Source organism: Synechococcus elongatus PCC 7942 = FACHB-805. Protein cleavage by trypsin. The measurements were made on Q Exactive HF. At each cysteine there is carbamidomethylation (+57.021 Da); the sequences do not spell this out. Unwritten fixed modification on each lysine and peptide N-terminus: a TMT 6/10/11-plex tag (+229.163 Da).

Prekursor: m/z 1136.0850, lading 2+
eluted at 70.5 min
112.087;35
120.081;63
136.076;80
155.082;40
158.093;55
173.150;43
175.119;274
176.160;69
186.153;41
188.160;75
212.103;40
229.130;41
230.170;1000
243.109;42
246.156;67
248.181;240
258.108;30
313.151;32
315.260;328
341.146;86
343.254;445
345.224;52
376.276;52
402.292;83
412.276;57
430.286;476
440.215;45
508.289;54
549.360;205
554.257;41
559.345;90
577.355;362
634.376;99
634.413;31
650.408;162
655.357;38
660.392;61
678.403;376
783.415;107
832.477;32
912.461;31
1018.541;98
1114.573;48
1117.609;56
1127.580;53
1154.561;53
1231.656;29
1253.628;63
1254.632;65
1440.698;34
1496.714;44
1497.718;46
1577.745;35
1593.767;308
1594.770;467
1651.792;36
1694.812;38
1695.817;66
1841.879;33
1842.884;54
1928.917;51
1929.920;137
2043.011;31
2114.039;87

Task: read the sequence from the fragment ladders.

The precursor at m/z 1136.0850, charge 2+, has a neutral mass of 2270.155 Da.

y ions, from the C-terminus, starting at water plus a proton (19.018):
y1 175.119: +156.101 = R
y2 246.156: +71.037 = A
y3 345.224: +99.068 = V
y4 508.289: +163.065 = Y
y5 655.357: +147.068 = F
y6 783.415: +128.058 = Q
y7 912.461: +129.046 = E
y9 1154.561: +242.100 = a gap that may be N + Q (this step gives no order)
y10 1253.628: +99.067 = V
y? 1496.714: +243.086 = a gap that may be D + Q, or E + N, or G + W (this step gives no order)
y? 1593.767: +97.053 = P
y? 1694.812: +101.045 = T
y? 1841.879: +147.067 = F
y? 1928.917: +87.038 = S
From the last y ion up to MH+: 342.25 = L/I with the terminal +229.16

b series read N-terminus first; origin at a proton (1.007):
b1 343.254: +342.247 = L/I with the terminal +229.16
b2 430.286: +87.032 = S
b3 577.355: +147.069 = F
b4 678.403: +101.048 = T
b6 832.477: +154.074 = a gap that may be G + P (this step gives no order)
b? 1018.541: +186.064 = a gap that may be W, or A + D, or E + G (this step gives no order)
b? 1117.609: +99.068 = V
b? 1231.656: +114.047 = N

From b 832.477, y 1496.714 and the neutral mass: 57.02 = G
From b 1231.656, y 912.461 and the neutral mass: 128.05 = Q

Partial sequence: LSFTPG{186.064}VNQEQFYVAR. L is written for L/I.

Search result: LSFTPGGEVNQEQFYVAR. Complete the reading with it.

186.064 Da is GE, whose residues add up to 186.064.
Whole peptide: calculated 2270.153 Da, measured 2270.155.

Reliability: 0.99
Peak labels: 112.087 is imm. R-NH3; 120.081 is imm. F; 136.076 is imm. Y; 155.082 is int(PG); 158.093 is y(1)-NH3; 175.119 is y(1); 212.103 is int(PGG); 229.130 is y(2)-NH3; 230.170 is cleaved tag; 243.109 is int(NQ); 246.156 is y(2); 258.108 is int(QE); 313.151 is int(TPGG); 315.260 is a(1); 341.146 is int(PGGE); 343.254 is b(1); 345.224 is y(3); 402.292 is a(2); 412.276 is b(2)-H2O; 430.286 is b(2); 440.215 is int(PGGEV); 508.289 is y(4); 549.360 is a(3); 554.257 is int(PGGEVN); 559.345 is b(3)-H2O; 577.355 is b(3); 650.408 is a(4); 655.357 is y(5); 660.392 is b(4)-H2O; 678.403 is b(4); 783.415 is y(6); 832.477 is b(6); 912.461 is y(7); 1018.541 is b(8); 1117.609 is b(9); 1127.580 is precursor-NH3++; 1154.561 is y(9); 1231.656 is b(10); 1253.628 is y(10); 1254.632 is y(10) 13C; 1496.714 is y(13); 1497.718 is y(13) 13C; 1593.767 is y(14); 1594.770 is y(14) 13C; 1694.812 is y(15); 1695.817 is y(15) 13C; 1841.879 is y(16); 1842.884 is y(16) 13C; 1928.917 is y(17)